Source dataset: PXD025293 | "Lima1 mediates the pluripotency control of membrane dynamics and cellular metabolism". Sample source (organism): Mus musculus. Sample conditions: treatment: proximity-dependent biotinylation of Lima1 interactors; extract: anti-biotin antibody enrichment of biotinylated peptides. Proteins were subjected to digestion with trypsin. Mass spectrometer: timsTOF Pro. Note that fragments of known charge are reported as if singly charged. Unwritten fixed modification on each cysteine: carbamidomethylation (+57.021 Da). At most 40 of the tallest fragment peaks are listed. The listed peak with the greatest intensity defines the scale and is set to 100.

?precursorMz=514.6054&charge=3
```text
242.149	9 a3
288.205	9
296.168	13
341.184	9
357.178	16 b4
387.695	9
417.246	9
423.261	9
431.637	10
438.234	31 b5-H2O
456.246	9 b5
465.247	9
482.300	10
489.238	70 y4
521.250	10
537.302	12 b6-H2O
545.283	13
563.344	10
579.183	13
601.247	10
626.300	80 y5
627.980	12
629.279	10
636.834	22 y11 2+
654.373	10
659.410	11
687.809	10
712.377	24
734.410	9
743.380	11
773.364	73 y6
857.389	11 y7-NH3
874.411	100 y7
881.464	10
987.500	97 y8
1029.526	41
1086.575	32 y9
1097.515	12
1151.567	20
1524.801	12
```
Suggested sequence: PATSVVITFHNEAR
Certainty: 99%
Next best: none in contention
Modifications: none; Calculated mass: 1540.7998 Da; Backbone bonds with an ion: 8 of 13; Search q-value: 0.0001; Organism: Mus musculus; Cleavage: one end was not made by the enzyme; Order not fixed by the main ion series: P1-T3, N11-R14